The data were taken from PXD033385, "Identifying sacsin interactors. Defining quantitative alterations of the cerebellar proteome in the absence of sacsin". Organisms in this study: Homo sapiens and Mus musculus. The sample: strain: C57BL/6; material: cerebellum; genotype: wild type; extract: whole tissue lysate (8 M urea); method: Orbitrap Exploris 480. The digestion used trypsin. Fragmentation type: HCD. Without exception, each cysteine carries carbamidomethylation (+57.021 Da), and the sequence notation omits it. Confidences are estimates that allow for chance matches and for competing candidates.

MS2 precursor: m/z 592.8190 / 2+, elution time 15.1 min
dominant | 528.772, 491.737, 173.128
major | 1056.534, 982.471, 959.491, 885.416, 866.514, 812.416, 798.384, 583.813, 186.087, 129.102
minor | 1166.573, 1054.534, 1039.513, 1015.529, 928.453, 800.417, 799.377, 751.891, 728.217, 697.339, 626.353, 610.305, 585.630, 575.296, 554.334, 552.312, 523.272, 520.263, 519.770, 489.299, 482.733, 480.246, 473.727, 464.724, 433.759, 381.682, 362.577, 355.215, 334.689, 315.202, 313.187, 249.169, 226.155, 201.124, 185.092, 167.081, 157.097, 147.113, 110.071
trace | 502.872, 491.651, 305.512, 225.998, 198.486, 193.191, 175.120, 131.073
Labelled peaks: y_1 at 147.113; y_3 at 489.299; y_4 at 626.353; y_6 at 812.416; y_7 at 959.491; y_7²⁺ at 480.246; y_8 at 1056.534; y_8²⁺ at 528.772; b_2 at 226.155; b_8²⁺ at 519.770; y_1-H2O at 129.102; y_8-NH3 at 1039.513; y_8-NH3²⁺ at 520.263; b_3-H2O at 355.215; p-H2O²⁺ at 583.813; imm. H at 110.071
Proposed peptide: KPFGEHWRK [almost certain, 99%]
Modified residues: none; Formula: C56H81N17O12; Calculated mass: 1183.6251 Da; Precursor mass error: -1.4 ppm; Explained intensity: 37%; Protein match: Succinate dehydrogenase [ubiquinone] flavoprotein subunit, mitochondrial (Sdha, Q8K2B3); Species: Mus musculus